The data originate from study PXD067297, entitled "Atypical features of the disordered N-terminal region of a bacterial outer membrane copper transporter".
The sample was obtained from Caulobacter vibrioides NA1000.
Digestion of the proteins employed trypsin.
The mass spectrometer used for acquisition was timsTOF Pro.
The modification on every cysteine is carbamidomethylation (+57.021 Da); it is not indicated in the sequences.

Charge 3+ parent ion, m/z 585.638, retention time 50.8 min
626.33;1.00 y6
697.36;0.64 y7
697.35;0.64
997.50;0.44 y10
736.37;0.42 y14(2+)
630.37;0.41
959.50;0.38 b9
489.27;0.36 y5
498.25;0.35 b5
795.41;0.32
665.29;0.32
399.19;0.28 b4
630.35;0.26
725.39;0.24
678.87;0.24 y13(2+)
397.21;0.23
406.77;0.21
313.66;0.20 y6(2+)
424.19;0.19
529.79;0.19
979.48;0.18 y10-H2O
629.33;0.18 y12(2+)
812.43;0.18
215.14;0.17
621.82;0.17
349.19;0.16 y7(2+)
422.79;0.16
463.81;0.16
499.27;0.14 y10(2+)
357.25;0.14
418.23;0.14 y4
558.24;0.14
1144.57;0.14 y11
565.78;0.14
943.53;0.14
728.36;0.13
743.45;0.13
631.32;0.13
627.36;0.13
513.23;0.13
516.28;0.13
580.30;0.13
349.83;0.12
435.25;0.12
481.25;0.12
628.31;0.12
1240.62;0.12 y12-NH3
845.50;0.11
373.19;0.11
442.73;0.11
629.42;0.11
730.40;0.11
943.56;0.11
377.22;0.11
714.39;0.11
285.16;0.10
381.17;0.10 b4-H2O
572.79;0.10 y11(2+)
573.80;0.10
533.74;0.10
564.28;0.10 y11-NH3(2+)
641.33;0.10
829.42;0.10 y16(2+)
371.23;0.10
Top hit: PSVDVLFNSVAHAVGDK (confidence 0.99)
Molecular formula: C78H123N21O25; Intensity explained: 45%; Bond coverage: 11 of 16; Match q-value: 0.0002; Protein: Protein-glutamate methylesterase/protein-glutamine glutaminase 1 (cheB1, O87717); Precursor neutral mass: 1753.892 Da; Residues the ladder does not order: S2-V3, N8-S9, V14-K17